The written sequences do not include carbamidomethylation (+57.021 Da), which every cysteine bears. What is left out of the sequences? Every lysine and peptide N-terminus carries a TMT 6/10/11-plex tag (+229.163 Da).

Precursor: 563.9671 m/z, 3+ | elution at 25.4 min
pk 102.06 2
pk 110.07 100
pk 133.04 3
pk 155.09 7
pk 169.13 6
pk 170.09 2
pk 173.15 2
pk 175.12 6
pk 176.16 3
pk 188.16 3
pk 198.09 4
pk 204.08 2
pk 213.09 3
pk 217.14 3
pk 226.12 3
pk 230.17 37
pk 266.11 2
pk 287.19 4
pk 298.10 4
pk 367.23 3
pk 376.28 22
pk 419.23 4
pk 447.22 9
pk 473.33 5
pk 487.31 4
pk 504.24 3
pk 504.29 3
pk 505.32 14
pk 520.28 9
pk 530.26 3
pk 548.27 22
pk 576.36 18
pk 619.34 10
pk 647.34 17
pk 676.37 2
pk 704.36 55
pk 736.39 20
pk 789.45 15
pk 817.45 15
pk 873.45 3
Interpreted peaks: 102.06 -> E immonium, 110.07 -> H immonium, 133.04 -> C(cam) immonium, 230.17 -> intact tag, 287.19 -> b1, 298.10 -> int HC, 376.28 -> y1, 419.23 -> a2, 447.22 -> b2, 487.31 -> y2-H2O, 505.32 -> y2, 520.28 -> a3, 530.26 -> b3-H2O, 548.27 -> b3, 576.36 -> y3, 619.34 -> a4, 647.34 -> b4, 676.37 -> a5, 704.36 -> b5, 736.39 -> y4, 789.45 -> a6, 817.45 -> b6, 873.45 -> y5
Ranked matches: {"GCTVGLHCAEK": "confident, 99%"}
Modified residues: only the fixed ones
Formula: C65[13C]8H122N18[15N]2O21S2
Intensity explained: 87%
Backbone bonds with an ion: 10 of 10
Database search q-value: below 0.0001
Organism: Mus musculus

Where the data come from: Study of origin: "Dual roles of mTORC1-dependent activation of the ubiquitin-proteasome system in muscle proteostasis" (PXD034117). The sample material stems from Mus musculus. Protease for the digest: trypsin. Mass spectrometer used: Q Exactive HF.